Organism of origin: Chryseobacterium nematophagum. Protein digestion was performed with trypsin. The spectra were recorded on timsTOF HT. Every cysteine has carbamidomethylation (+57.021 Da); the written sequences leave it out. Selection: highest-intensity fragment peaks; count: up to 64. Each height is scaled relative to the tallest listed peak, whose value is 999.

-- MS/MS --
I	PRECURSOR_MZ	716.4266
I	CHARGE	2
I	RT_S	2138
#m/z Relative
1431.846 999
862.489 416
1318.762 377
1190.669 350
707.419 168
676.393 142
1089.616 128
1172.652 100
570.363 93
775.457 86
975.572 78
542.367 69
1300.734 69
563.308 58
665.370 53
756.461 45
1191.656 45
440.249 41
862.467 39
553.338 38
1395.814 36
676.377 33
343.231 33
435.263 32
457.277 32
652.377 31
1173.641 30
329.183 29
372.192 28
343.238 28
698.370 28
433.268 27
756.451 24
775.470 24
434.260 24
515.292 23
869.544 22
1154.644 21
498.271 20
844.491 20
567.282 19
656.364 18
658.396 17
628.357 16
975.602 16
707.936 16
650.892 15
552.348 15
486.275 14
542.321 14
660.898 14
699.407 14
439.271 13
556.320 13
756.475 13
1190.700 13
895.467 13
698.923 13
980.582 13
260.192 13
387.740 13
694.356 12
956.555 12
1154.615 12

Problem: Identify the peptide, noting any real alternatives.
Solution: LKTNISVIESSIK
Confidence: 99%
Other contenders: none in contention

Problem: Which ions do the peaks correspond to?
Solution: int TNI (329.18), b3 (343.23), y4 (434.26), b4-18 (439.27), b4-17 (440.25), b4 (457.28), a5 (542.37), b5-18 (552.35), b5-17 (553.34), y5 (563.31), b5 (570.36), y6 (676.39), precursor-18^2 (707.42), b7 (756.46), y7 (775.46), y8-18 (844.49), y8 (862.49), b8 (869.54), y9 (975.57), b9-18 (980.58), y10 (1089.62), b11-18 (1154.64), b11 (1172.65), y11-17 (1173.64), y11 (1190.67), y12-18 (1300.73), y12 (1318.76), precursor (1431.85)

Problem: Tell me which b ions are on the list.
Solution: b3, b4, b5, b7, b8 and b11.